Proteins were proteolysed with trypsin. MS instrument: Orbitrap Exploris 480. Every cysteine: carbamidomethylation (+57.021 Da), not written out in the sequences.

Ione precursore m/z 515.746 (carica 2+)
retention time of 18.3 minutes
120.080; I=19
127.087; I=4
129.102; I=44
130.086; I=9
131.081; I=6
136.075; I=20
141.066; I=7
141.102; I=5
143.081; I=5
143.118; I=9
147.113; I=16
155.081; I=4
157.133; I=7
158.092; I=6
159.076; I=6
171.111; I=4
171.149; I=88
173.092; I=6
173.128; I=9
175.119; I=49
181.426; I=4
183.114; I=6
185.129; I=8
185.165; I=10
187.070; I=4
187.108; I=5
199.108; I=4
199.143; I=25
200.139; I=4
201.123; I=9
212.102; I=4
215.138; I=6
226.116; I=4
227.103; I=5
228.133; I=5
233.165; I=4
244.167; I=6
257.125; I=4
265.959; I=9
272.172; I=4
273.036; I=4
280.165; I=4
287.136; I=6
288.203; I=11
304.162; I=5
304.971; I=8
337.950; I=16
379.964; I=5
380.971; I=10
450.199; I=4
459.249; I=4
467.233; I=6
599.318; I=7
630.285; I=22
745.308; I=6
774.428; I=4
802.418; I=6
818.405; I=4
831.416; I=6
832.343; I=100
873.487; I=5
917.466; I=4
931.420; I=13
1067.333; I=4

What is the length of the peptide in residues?
Number of residues: 10.

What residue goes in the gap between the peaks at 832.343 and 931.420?
Gap 99.077: valine (V), residue mass 99.068.

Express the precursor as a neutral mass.
1029.477 Da. Working: subtract the proton mass 1.00728 from the m/z, then multiply by 2.

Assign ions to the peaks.
- 175.12: y1 +R
- 304.16: y2 +E
- 745.31: y7
- 832.34: y8 +S
- 931.42: y9 +V
- 199.14: b2 +VV
- 630.29: b7
- 158.09: y1-NH3
- 287.14: y2-NH3
- 171.15: a2
- 127.09: int. GP-CO
- 155.08: int. GP
- 187.11: int. VS
- 199.11: int. PE-CO
- 212.10: int. GGP
- 227.10: int. PE

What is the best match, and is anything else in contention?
#1 VVSDDGGPER, very strong

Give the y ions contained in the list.
y1, y2, y7, y8 and y9.